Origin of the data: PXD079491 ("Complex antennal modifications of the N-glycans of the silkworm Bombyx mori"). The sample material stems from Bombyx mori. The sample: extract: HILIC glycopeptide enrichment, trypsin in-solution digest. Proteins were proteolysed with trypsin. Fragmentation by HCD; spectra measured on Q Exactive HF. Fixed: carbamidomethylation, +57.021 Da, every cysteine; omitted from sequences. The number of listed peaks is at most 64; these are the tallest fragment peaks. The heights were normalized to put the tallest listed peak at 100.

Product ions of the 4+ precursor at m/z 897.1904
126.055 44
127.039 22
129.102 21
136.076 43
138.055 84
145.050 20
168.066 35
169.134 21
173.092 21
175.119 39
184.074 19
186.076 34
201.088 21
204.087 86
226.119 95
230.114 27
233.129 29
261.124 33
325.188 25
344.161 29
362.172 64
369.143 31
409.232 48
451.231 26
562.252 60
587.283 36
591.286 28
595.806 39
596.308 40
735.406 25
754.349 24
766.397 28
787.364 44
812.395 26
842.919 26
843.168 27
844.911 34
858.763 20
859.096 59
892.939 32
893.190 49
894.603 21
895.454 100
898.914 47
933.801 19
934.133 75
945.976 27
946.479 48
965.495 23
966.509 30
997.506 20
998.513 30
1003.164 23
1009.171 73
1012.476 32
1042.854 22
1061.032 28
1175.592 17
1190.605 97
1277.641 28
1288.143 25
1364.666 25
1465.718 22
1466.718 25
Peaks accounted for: 136.076 (Imm-Y), 173.092 (a2), 175.119 (y1), 201.088 (b2), 226.119 (internal PGA), 325.188 (internal PVQ), 344.161 (internal PYT-H2O), 362.172 (internal PYT), 409.232 (y3), 451.231 (internal PQPQ), 562.252 (b5), 587.283 (internal PYTPQ), 595.806 (y11++), 596.308 (y11++ 13C), 766.397 (y6), 787.364 (b7), 858.763 (y24+++), 859.096 (y24+++ 13C), 892.939 (precursor-NH3++++), 893.190 (precursor-NH3++++ 13C), 895.454 (y17++), 933.801 (y26+++), 945.976 (y18++), 946.479 (y18++ 13C), 965.495 (y8), 1012.476 (b9), 1190.605 (y11), 1277.641 (y12), 1364.666 (y13), 1465.718 (y14), 1466.718 (y14 13C)
Ranking:
  AEPYTPQPQPQTQTQTPVQTSSPGAAQTQQPHR, very likely
Elemental formula: C152H237N47O54
Mass error: +2.3 ppm
Cleavages seen: 14 of 32
Observed mass: 3584.732 Da
Termini: one end was not made by the enzyme